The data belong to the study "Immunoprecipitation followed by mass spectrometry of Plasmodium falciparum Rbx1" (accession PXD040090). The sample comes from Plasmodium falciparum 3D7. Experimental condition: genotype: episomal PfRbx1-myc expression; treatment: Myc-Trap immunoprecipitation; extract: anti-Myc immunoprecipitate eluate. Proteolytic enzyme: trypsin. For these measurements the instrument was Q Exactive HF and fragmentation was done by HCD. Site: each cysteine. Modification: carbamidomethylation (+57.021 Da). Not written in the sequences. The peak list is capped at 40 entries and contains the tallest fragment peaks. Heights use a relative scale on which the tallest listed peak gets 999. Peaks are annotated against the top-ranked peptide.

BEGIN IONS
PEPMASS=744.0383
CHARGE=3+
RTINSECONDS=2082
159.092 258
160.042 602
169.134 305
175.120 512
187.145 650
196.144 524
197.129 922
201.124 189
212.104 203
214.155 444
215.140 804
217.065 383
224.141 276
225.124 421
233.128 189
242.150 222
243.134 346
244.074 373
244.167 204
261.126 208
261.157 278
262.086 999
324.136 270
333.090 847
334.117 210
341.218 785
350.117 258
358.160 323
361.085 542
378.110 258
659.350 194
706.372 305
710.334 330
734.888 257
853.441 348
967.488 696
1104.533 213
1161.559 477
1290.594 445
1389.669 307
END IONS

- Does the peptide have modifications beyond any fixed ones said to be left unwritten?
  No, none.

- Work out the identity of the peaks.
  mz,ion
175.120,y1+
706.372,y6+
853.441,y7+
967.488,y8+
1104.533,y9+
1161.559,y10+
1290.594,y11+
1389.669,y12+
242.150,b2+
224.141,b2-H2O+
225.124,b2-NH3+
710.334,b6-H2O+
214.155,a2+
358.160,IED internal

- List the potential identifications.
  * QIEIEDIVEGHNFSETLTR	high, 99%